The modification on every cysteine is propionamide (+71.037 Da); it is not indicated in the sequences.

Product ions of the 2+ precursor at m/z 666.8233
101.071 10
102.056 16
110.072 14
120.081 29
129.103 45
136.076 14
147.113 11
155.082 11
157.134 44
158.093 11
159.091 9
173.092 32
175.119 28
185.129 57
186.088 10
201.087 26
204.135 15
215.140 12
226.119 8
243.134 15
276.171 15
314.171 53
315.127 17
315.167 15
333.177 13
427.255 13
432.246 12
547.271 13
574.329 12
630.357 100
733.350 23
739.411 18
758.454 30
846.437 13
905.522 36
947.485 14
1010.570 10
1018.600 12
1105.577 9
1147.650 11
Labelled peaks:
129.103 y1-H2O
173.092 a2
201.087 b2
733.350 y6
315.127 b3
102.056 imm E
315.167 y3-H2O
204.135 y2
947.485 y8
547.271 y5
846.437 y7
333.177 y3
432.246 y4
147.113 y1
159.091 imm W
Call: AENATLWDVEGK (90%)
Formula: C58H89N15O21
Intensity explained: 32%
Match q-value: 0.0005
Observed mass: 1331.632 Da
Residues whose order the peaks leave open: A1-E2
Likely interfering peptide: ALELFKPGTSIR, 2+, precursor 666.39. Ions: y1 175.119, b2 185.129, b3 314.171, b4 427.255, y6 630.357, y7 758.454, y8 905.522, y9 1018.600, y10 1147.650

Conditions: The digesting enzyme was trypsin. Recorded on Q Exactive.